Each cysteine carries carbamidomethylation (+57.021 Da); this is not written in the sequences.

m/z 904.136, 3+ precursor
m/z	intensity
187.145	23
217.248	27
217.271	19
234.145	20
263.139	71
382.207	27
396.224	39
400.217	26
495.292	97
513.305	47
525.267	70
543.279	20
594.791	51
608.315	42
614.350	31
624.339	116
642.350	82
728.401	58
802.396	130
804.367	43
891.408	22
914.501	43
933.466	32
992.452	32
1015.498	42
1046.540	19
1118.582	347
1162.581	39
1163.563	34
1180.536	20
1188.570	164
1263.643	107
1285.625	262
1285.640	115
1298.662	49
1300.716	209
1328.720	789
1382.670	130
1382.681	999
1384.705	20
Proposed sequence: SVYTRPSVIDPLPPPVTSPESDAASK (confidence 0.90)
Modifications: none; Elemental formula: C120H192N30O41; Monoisotopic mass: 2709.3861 Da; Intensity explained: 68%; Bonds covered: 9 of 25; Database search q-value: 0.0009; Organism: Danio rerio; Observed mass: 2709.386 Da
Interpreted peaks: 1382.681 is y14+, 1328.720 is b12+, 1118.582 is b10+, 1285.625 is y13+, 1300.716 is a12+, 1188.570 is y12+, 263.139 is internal-VY, 594.791 is y12++, 804.367 is y8+, 608.315 is b11++, 992.452 is y10+, 891.408 is y9+, 234.145 is y2+

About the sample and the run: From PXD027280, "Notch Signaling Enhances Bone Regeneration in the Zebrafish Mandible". Taxonomy: Danio rerio. Recorded for this sample: material: regenerating mandible tissue. Enzyme used for proteolysis: trypsin. Instrument = Q Exactive HF. Note that fragments of known charge are reported as if singly charged.